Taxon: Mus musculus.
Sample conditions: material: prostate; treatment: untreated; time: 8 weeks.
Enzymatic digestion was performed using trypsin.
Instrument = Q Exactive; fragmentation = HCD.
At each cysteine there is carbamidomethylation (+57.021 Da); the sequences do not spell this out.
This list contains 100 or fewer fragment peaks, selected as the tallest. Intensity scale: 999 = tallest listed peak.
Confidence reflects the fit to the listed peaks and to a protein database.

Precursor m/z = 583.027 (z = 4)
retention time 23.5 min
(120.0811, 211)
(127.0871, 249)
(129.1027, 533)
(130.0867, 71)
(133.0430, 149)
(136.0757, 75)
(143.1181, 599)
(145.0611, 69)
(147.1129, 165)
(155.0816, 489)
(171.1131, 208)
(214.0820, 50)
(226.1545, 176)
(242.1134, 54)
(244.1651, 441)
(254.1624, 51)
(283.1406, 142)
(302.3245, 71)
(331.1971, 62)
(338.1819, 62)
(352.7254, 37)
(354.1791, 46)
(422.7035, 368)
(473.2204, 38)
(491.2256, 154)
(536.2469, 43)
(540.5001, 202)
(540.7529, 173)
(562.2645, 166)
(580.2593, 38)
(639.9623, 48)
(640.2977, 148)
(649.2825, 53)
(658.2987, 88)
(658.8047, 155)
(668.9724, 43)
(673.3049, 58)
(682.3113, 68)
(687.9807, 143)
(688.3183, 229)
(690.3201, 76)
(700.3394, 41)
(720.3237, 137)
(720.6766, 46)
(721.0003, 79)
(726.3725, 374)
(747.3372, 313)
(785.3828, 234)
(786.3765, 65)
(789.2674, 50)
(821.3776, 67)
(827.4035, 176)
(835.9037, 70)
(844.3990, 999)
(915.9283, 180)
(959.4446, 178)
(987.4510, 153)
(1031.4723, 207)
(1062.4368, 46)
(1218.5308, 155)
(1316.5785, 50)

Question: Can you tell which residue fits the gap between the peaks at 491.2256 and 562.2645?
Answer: Observed difference: 71.0389. Matching residue: alanine (A). Residue mass: 71.0371.

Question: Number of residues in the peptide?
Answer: It contains 22 residues.

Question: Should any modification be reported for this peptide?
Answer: Nope.

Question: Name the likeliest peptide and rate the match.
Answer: AVPGSSCTPRPSCKPGQACSPK, 99%

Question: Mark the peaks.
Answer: 147.1129 is y1, 244.1651 is y2, 331.1971 is y3, 491.2256 is y4, 562.2645 is y5, 690.3201 is y6, 747.3372 is y7, 844.3990 is y8, 422.7035 is y8^2+, 658.8047 is y12^2+, 785.3828 is y14^2+, 835.9037 is y15^2+, 915.9283 is y16^2+, 959.4446 is y17^2+, 639.9623 is y17^3+, 668.9724 is y18^3+, 1031.4723 is y19^2+, 687.9807 is y19^3+, 720.3237 is y20^3+, 540.5001 is y20^4+, 171.1131 is b2, 129.1027 is y1-H2O, 130.0867 is y1-NH3, 226.1545 is y2-H2O, 473.2204 is y4-H2O, 673.3049 is y6-NH3, 827.4035 is y15-NH3^2+, 143.1181 is a2, 127.0871 is int PG-CO, 145.0611 is int GS, 155.0816 is int PG, 242.1134 is int PGS, 254.1624 is int PR, 283.1406 is int PGQ, 354.1791 is int PGQA, 726.3725 is int PRPSCK, 133.0430 is C(cam) immonium, 540.7529 is y20^4+ 13C, 688.3183 is y19^3+ 13C